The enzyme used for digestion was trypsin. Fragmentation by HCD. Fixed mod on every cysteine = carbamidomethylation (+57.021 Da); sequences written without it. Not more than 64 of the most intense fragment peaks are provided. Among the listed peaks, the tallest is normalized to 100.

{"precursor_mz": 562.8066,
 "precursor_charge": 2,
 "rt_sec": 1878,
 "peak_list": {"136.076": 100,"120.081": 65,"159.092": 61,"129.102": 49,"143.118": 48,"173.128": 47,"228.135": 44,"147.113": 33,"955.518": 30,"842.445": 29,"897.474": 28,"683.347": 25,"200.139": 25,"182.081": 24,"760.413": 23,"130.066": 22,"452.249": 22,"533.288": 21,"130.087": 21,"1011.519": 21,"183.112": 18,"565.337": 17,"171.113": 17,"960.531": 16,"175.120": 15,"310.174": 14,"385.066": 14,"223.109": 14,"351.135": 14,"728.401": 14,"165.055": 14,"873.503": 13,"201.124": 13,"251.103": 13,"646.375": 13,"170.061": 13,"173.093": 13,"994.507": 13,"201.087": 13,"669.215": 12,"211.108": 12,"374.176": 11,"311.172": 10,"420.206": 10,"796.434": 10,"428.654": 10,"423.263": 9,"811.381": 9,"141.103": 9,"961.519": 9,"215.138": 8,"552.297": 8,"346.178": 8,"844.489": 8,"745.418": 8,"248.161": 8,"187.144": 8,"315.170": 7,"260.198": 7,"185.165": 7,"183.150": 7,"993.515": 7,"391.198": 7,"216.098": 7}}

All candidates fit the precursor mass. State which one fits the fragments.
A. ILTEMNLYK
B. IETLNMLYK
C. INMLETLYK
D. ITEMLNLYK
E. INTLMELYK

Selected: E, INTLMELYK. Totals of matched b and y ions: 4 for A, 4 for B, 6 for C, 5 for D and 9 for E.

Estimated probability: 0.99
Ions assigned:
147.113 → y1
310.174 → y2
423.263 → y3
552.297 → y4
683.347 → y5
796.434 → y6
897.474 → y7
1011.519 → y8
228.135 → b2
129.102 → y1-H2O
130.087 → y1-NH3
993.515 → y8-H2O
994.507 → y8-NH3
211.108 → b2-NH3
311.172 → b3-H2O
200.139 → a2
346.178 → int(TLM)
374.176 → int(LME)
136.076 → immonium Y
Further peaks fit a co-eluting peptide: AVINYIGFTK, charge 2, m/z 563.32; its peaks: b2 171.113, y2 248.161, y4 452.249, y5 565.337, y6 728.401, y7 842.445